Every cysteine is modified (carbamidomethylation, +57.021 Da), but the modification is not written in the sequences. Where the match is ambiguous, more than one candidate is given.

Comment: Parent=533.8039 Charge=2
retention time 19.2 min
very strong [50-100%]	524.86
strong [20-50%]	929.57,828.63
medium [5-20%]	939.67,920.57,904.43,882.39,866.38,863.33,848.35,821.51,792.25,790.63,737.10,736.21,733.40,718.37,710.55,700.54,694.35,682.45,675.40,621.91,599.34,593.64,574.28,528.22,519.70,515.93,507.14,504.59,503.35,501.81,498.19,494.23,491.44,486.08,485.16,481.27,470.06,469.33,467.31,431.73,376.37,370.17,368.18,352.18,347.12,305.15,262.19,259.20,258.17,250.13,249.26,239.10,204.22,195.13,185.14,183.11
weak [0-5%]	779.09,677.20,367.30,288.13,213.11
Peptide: HTQTLTPLR 99%
Modified residues: none; Elemental formula: C46H79N15O14; Explained intensity: 33%; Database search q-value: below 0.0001; Measured neutral mass: 1065.593 Da; Residues whose order the peaks leave open: L5-P7, L8-R9
Peak labels:
b2 239.10
y2 288.13
y3-NH3 368.18
y4-NH3 469.33
precursor-H2O++ 524.86
y5 599.34
y6 700.54
y7 828.63
y8 929.57

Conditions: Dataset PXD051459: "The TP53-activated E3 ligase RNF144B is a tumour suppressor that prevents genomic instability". The biological material was derived from Mus musculus. The peptides result from digestion with trypsin. Instrument = Orbitrap Eclipse; fragmentation = HCD. The fragment scans are low resolution (about ±0.5 m/z).